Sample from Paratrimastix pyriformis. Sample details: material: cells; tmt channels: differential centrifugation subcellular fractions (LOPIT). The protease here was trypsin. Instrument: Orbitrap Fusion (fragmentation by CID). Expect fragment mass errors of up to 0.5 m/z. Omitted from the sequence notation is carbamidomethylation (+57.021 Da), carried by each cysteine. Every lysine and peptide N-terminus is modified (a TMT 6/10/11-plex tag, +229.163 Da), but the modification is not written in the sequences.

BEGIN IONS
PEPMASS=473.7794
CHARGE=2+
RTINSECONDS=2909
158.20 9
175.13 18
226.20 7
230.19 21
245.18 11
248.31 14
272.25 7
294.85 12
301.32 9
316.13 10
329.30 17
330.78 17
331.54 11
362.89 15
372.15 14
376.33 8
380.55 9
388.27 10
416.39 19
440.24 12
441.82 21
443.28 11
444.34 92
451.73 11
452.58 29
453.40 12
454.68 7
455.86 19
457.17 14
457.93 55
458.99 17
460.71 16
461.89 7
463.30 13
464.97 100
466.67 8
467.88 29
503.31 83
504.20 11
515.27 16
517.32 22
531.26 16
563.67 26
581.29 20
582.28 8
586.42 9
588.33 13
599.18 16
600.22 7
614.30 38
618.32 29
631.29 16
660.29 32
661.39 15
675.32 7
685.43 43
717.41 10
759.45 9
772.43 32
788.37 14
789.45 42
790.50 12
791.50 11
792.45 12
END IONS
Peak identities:
- 175.13: y1 +R
- 503.31: y5
- 618.32: y6 +D
- 329.30: b1 +V
- 444.34: b2 +D
- 515.27: b3 +A
- 614.30: b4 +V
- 685.43: b5 +A
- 772.43: b6 +S
- 245.18: y2-NH3
- 316.13: y3-NH3
- 301.32: a1
- 464.97: parent-H2O^2+
- 504.20: y5 isotope
Proposed peptide: VDAVASR
Chance of being right: 98%
Modifications: only the fixed ones
Theoretical neutral mass: 945.5446 Da
Explained intensity: 40%
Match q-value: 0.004
Organism: Paratrimastix pyriformis
Order not shown by the fragments: none